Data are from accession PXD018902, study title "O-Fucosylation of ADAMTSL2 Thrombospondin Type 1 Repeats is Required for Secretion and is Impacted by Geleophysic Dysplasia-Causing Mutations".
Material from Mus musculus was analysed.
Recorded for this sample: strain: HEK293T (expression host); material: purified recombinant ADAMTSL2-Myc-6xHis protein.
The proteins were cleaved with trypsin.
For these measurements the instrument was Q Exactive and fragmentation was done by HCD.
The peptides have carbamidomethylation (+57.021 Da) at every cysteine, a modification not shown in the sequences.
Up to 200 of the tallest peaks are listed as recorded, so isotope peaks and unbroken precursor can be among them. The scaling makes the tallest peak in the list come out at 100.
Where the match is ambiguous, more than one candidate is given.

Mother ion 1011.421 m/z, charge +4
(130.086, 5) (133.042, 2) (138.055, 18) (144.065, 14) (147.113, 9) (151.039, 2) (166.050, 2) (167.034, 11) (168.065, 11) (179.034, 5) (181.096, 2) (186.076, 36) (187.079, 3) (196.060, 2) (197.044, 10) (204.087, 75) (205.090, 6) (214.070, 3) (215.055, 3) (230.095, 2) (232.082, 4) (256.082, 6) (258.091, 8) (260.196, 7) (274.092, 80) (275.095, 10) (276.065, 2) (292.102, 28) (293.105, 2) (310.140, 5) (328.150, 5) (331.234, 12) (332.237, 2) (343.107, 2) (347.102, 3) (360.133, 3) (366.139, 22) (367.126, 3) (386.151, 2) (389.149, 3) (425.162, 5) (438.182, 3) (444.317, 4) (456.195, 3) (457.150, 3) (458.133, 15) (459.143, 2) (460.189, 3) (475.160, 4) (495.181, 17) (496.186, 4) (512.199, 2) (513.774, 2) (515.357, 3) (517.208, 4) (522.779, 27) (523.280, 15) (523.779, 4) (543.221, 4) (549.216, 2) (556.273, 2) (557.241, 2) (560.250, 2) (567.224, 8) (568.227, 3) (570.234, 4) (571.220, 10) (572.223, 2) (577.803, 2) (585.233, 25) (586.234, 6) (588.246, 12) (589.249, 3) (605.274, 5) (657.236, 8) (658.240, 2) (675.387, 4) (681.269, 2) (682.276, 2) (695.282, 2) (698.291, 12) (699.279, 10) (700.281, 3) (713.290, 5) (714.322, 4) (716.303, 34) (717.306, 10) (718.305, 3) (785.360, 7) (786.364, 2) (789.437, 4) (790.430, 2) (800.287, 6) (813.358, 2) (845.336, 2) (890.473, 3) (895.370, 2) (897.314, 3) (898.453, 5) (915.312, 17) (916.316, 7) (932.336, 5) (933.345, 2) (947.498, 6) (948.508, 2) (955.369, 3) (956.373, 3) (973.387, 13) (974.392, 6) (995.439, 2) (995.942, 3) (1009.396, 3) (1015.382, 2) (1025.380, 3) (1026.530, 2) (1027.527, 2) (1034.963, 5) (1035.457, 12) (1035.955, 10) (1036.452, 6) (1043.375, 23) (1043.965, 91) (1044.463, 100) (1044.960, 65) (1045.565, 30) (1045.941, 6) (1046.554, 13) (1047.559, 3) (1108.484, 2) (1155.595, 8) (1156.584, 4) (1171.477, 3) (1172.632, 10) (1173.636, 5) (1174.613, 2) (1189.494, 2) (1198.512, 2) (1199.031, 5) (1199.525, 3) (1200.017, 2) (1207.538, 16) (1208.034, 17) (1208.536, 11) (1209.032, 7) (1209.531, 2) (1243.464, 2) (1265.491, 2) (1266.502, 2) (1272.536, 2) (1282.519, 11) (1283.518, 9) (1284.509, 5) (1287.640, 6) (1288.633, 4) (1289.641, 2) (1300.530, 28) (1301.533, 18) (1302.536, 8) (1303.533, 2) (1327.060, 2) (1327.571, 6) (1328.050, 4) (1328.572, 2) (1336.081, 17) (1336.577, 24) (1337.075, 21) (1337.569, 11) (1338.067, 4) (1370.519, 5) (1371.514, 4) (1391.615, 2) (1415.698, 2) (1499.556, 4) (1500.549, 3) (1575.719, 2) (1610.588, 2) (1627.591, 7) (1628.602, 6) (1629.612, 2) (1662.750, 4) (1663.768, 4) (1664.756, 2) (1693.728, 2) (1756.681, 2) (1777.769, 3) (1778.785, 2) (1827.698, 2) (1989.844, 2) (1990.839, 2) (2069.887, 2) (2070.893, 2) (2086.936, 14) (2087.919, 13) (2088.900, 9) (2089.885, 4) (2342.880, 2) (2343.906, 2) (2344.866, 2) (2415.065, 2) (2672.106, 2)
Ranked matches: no peptide assigned
Measured neutral mass: 4041.655 Da